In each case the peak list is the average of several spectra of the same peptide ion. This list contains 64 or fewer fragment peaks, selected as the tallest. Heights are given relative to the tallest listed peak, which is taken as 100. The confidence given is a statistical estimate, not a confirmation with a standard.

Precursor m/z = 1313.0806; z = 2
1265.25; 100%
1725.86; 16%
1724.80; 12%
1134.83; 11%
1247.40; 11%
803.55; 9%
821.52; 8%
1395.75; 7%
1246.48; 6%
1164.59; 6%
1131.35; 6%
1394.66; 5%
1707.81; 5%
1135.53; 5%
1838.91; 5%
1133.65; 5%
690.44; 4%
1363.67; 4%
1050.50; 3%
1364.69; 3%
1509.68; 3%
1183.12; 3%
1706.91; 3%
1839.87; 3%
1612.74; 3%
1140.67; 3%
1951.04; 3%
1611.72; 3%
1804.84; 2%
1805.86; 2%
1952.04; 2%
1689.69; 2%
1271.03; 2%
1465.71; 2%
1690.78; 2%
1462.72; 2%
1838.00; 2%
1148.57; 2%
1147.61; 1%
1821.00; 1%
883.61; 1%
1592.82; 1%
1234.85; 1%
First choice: SYS(ph)KELINTDMVNNDNQFGDLK
Match confidence: weak
Alternatives: S(ph)YSKELINTDMVNNDNQFGDLK (weak)
The fragments leave the site open.
Ions assigned under the best match: 1724.80 -> y15+, 1134.83 -> b20-H3PO4++, 803.55 -> b7-H3PO4+, 821.52 -> y7+, 1164.59 -> y10+, 1394.66 -> y12+, 1707.81 -> y15-NH3+, 1133.65 -> b10-H3PO4+, 1363.67 -> b12-H3PO4+, 1050.50 -> y9+, 1364.69 -> b12-H3PO4+ iso1, 1509.68 -> y13+, 1951.04 -> y17+, 1804.84 -> b15+, 1805.86 -> b15+ iso1, 1952.04 -> y17+ iso1, 1689.69 -> b14+, 1690.78 -> b14+ iso1, 1592.82 -> y14-H2O+

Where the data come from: organism=Plasmodium falciparum. Fragmented by CID. Fragment masses are of low resolution, good to about 0.5 m/z.